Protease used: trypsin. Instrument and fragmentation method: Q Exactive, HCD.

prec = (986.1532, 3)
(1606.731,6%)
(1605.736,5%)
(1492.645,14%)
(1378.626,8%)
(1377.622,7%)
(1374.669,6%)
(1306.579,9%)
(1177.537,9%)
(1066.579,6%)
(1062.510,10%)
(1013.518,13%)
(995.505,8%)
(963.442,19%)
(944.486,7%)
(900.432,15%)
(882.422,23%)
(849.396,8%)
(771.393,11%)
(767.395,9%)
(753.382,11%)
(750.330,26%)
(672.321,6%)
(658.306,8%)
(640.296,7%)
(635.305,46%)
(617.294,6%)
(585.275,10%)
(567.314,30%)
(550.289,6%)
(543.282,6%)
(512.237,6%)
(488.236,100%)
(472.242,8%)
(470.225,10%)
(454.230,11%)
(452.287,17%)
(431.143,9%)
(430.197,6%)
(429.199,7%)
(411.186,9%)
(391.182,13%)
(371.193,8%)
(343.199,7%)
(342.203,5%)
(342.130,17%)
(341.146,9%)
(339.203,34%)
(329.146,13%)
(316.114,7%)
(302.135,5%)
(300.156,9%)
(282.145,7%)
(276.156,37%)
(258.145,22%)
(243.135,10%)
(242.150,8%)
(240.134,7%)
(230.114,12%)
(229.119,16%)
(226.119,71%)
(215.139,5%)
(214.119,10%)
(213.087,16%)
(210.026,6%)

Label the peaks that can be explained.
y2 +EK = 276.156; y3 +D = 391.182; y4 +P = 488.236; y5 +F = 635.305; y6 +D = 750.330; y7 +V = 849.396; y8 +N = 963.442; y9 +V = 1062.510; y10 +D = 1177.537; y11 +E = 1306.579; y12 +A = 1377.622; y13 +D = 1492.645; y14 +L = 1605.736; b2 +EV = 229.119; b3 +A = 300.156; b4 +E = 429.199; b6 +TQ = 658.306; b7 +L = 771.393; b8 +E = 900.432; b9 +I = 1013.518; y2-H2O = 258.145; y4-H2O = 470.225; y5-H2O = 617.294; b3-H2O = 282.145; b4-H2O = 411.186; b5-H2O = 512.237; b6-H2O = 640.296; b7-H2O = 753.382; b8-H2O = 882.422; b9-H2O = 995.505; int. PD = 213.087; int. VN = 214.119; int. LE-CO = 215.139; int. PQ = 226.119; int. TQ = 230.114; int. QL = 242.150; int. LE = 243.135; int. AET = 302.135; int. DAE = 316.114; int. DVN = 329.146; int. IPQ = 339.203; int. PDE = 342.130; int. LLD = 342.203; int. TQL = 343.199; int. QLE = 371.193; int. AETQ = 430.197; int. DAED = 431.143; int. IPQL = 452.287; int. ETQL = 472.242; int. PQLLD = 567.314; y12 isotope = 1378.626; y14 isotope = 1606.731

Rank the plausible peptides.
EVAETQLEIPQLLDAEDVNVDFPDEK (very high)

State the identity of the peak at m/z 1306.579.
That's y11 at m/z 1306.579, in other words the last 11 residues (EDVNVDFPDEK), charge 1+.

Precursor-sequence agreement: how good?
m/z (calc) = 986.1485; error = +4.8 ppm.